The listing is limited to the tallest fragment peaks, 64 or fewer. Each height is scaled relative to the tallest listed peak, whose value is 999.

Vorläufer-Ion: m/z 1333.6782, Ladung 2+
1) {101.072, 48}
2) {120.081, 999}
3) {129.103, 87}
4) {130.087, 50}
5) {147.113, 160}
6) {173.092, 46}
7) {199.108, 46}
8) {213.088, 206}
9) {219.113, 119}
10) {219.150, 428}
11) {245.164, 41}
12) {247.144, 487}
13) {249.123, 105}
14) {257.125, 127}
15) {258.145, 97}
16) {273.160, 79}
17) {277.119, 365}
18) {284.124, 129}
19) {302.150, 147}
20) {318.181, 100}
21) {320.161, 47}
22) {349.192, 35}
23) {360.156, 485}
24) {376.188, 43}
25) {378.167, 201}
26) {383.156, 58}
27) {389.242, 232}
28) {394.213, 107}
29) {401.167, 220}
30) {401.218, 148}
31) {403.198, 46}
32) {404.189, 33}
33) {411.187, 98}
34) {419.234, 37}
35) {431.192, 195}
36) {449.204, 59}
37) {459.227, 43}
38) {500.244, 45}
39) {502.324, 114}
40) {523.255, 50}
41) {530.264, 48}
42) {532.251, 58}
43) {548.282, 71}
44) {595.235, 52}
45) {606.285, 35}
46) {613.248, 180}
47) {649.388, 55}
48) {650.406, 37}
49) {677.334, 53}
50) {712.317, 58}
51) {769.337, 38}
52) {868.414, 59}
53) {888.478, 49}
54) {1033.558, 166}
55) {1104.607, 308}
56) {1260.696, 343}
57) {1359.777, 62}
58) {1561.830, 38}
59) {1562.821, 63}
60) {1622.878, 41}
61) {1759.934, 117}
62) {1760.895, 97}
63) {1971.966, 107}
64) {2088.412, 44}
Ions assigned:
147.113,y(1) +K
389.242,y(3) +LE
502.324,y(4) +I
649.388,y(5) +F
1033.558,y(9)
1104.607,y(10) +A
1260.696,y(12) +GV
1359.777,y(13) +V
1561.830,y(15) +SD
1759.934,y(17) +PT
1971.966,y(19) +PD
247.144,b(2) +FV
394.213,b(3) +F
523.255,b(4) +E
129.103,y(1)-H2O
130.087,y(1)-NH3
258.145,y(2)-H2O
888.478,y(7)-NH3
606.285,b(5)-H2O
677.334,b(6)-H2O
219.150,a(2)
173.092,internal TA
199.108,internal PT
213.088,internal PD
249.123,internal FE-CO
257.125,internal QQ
277.119,internal FE
284.124,internal APD
360.156,internal FET-H2O
376.188,internal VFE
378.167,internal FET
401.167,internal DPTS
411.187,internal PDPT
449.204,internal FETA
613.248,internal PDPTSD
101.072,imm Q
120.081,imm F
1562.821,y(15) 13C
First choice: FVFETAPDPTSDVGVAGAQQFILEK, 0.99
Modifications: none
Theoretical neutral mass: 2665.3275 Da
Error: +5.4 ppm
Explained intensity: 79%
Residues the ladder does not order: F1-V2, T5-A6, P7-D8, P9-T10, S11-D12, G14-V15, G17-Q20, L23-E24

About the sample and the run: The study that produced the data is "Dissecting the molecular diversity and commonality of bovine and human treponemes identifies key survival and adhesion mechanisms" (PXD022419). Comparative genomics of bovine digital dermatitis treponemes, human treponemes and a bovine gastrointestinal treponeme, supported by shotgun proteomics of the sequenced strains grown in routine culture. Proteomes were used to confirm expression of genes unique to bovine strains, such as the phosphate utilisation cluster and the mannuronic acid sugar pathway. Conditions of this sample: organism: Treponema sp. T19; material: cell pellet. The protein sample was treated with trypsin for digestion. The peptides were measured on Q Exactive.